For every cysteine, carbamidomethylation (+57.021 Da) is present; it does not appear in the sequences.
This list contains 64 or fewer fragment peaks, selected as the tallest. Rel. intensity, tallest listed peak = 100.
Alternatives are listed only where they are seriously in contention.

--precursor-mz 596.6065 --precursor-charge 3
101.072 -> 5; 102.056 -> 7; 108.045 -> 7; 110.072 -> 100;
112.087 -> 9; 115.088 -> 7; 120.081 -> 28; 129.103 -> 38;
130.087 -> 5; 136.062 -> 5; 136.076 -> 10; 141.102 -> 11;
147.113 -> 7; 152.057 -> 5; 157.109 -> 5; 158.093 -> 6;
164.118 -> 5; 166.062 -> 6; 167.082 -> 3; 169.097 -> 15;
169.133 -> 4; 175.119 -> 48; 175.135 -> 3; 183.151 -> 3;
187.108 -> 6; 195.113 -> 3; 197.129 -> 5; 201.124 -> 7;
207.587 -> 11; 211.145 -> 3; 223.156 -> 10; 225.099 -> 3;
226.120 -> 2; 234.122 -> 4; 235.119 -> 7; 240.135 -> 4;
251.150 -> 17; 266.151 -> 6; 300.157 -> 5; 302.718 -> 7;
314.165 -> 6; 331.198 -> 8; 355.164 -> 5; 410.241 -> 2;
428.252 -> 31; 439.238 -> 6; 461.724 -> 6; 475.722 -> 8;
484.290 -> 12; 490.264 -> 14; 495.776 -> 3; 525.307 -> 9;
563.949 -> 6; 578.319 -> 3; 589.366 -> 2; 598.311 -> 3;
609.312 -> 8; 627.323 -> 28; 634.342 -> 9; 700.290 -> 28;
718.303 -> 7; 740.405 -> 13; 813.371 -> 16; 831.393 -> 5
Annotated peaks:
Imm-H 110.072
y(1) 175.119
b(6)-H3PO4 700.290
y(5) 627.323
internal-IH 251.150
b(7)-H3PO4 813.371
y(4) 490.264
y(6) 740.405
internal-IH-CO 223.156
Imm-R-NH3 112.087
y(5)-H2O 609.312
b(8)-H3PO4(2+) 475.722
internal-SI 201.124
Imm-E 102.056
precursor-H3PO4(3+) 563.949
y(7)(2+) 439.238
y(5)(2+) 314.165
y(1)-NH3 158.093
y(1)-H2O 157.109
y(8)(2+) 495.776
internal-HS 225.099
Leading candidate: RTEES[+79.9663]DIHIHSIDR - fair; or RT[+79.9663]EESDIHIHSIDR - speculative
From protein: DUF8035 domain-containing protein (NCU00627, Q7SI25); Protein's organism: Neurospora crassa; Observed mass: 1786.798 Da

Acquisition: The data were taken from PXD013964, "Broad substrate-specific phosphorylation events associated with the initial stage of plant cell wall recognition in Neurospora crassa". The sample is from Neurospora crassa. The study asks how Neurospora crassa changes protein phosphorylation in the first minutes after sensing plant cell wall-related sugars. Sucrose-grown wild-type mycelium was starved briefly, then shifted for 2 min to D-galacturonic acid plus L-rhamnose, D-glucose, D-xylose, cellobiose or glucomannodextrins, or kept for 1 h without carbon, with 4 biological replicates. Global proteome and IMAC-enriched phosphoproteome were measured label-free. Protease: trypsin. Data acquired on Q Exactive.